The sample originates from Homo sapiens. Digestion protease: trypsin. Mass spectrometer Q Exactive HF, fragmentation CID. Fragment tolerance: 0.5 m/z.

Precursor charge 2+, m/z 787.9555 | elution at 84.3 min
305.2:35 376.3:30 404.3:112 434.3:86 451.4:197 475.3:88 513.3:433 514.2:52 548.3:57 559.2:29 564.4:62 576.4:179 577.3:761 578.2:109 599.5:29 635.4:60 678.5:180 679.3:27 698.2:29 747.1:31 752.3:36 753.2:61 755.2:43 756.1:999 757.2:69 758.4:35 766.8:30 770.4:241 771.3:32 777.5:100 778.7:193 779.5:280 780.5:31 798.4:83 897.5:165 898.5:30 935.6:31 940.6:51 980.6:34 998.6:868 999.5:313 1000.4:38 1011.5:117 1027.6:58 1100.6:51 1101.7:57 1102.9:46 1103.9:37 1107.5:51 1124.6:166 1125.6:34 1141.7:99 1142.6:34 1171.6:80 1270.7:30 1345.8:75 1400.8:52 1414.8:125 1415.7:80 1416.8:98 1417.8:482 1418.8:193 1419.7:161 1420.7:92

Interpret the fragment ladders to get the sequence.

Precursor neutral mass is 1573.896 Da (m/z 787.9555, charge state 2+).

y series | from C-terminus | start H2O + H+ (19.018):
y1 451.4: +432.4 = K(+304.21)
y2 564.4: +113.0 = L/I
y3 678.5: +114.1 = N
y4 777.5: +99.0 = V
y5 940.6: +163.1 = Y
y6 1027.6: +87.0 = S
y7 1141.7: +114.1 = N
How far from the last y ion to MH+? 433.2 = E with the terminal +304.21

Here is the b series, read from the N-terminus and starting from a proton (1.007):
b1 434.3: +433.3 = E with the terminal +304.21
b2 548.3: +114.0 = N
b3 635.4: +87.1 = S
b4 798.4: +163.0 = Y
b5 897.5: +99.1 = V
b6 1011.5: +114.0 = N
b7 1124.6: +113.1 = L/I
MH+ less water exceeds the last b ion by 432.3, corresponding to K(+304.21)

The matching peptide is [+304.2071]-ENSYVNLK[+304.2071]; 1573.896 Da is its calculated mass. These steps cannot tell L from I.

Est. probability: 99%
Identified fragments: 434.3 (b(1)) | 451.4 (y(1)) | 548.3 (b(2)) | 564.4 (y(2)) | 635.4 (b(3)) | 678.5 (y(3)) | 679.3 (y(3) 13C) | 770.4 (a(4)) | 777.5 (y(4)) | 778.7 (parent-H2O++) | 798.4 (b(4)) | 897.5 (b(5)) | 898.5 (b(5) 13C) | 940.6 (y(5)) | 1011.5 (b(6)) | 1027.6 (y(6)) | 1107.5 (b(7)-NH3) | 1124.6 (b(7)) | 1125.6 (b(7) 13C) | 1141.7 (y(7)) | 1142.6 (y(7) 13C)